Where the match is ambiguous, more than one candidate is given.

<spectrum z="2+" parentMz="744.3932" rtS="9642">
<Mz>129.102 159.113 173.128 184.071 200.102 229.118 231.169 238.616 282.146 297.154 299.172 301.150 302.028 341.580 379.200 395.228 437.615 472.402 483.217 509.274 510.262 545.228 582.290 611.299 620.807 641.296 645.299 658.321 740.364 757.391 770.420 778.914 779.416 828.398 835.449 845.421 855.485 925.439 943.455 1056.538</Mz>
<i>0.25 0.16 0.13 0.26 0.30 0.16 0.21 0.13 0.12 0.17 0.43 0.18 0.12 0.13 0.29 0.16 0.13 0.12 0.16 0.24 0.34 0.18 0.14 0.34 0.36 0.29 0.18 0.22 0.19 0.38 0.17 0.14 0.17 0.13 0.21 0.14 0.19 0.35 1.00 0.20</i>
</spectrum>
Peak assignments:
mz,ion
231.169,y2+
200.102,b2+
299.172,b3+
658.321,b6+
757.391,b7+
943.455,b9+
1056.538,b10+
282.146,b3-NH3+
395.228,b4-NH3+
509.274,b5-H2O+
641.296,b6-NH3+
740.364,b7-NH3+
925.439,b9-H2O+
229.118,int. LD
301.150,int. NSV
Likeliest peptide: QAVLDMVADINSVL 50%; or QAVIDMVADINSVL 50%
Precursor neutral mass: 1486.772 Da

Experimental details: The sample: material: cell lysate; treatment: vehicle (DMSO); time: 4 h. Digestion protease: trypsin. Instrument: Orbitrap Fusion.